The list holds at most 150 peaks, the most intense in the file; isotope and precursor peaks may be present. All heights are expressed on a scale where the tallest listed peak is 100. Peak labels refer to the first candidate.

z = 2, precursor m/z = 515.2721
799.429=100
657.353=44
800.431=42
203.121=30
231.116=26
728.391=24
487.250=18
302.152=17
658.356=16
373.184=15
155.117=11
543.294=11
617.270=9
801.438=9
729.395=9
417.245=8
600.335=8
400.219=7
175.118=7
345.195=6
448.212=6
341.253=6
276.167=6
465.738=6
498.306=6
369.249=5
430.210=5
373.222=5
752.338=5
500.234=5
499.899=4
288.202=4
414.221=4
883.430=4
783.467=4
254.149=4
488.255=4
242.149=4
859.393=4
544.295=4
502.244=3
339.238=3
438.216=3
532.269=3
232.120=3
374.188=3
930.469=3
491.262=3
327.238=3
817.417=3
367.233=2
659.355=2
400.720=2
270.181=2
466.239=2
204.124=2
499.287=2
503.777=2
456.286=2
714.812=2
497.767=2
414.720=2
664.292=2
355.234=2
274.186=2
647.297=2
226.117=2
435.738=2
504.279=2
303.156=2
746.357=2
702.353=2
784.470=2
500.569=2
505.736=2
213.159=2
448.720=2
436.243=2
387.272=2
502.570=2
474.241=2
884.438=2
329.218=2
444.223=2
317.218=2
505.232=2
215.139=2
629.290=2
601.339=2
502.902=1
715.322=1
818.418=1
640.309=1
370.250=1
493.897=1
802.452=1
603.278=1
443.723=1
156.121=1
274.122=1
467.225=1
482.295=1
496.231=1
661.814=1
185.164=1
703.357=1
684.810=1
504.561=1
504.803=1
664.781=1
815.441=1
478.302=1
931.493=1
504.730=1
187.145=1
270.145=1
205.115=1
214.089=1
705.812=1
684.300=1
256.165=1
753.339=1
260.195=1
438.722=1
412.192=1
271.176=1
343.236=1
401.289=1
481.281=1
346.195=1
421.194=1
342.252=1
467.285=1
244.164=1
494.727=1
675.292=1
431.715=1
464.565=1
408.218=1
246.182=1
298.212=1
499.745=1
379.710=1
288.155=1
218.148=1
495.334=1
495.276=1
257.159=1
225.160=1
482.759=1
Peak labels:
y4: 487.25
y5 +I: 600.34
y6 +G: 657.35
y7 +A: 728.39
y8 +A: 799.43
y8^2: 400.22
y9 +M: 930.47
y9^2: 465.74
b2 +VM: 231.12
b3 +A: 302.15
b5 +AG: 430.21
b6 +I: 543.29
b9 +NPE: 883.43
b7-NH3: 640.31
a2: 203.12
internal-AGI: 242.15
internal-MAA: 274.12
a2 13C: 204.12
b2 13C: 232.12
b3 13C: 303.16
y8^2 13C: 400.72
y9^2 13C: 466.24
y4 13C: 488.26
b6 13C: 544.30
y5 13C: 601.34
y6 13C: 658.36
y6 13C2: 659.36
y7 13C: 729.40
y8 13C: 800.43
y8 13C2: 801.44
b9 13C: 884.44
Proposed peptide: VMAAGINPEK, probability 0.99
Modifications: none
Calculated monoisotopic mass: 1028.5325 Da
Precursor mass error: -2.7 ppm
Share of listed intensity explained: 60%
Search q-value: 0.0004
Measured neutral mass: 1028.530 Da
Residues whose order the peaks leave open: N7-E9

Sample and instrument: The digestion used trypsin. Acquisition: CID on LTQ Orbitrap Velos.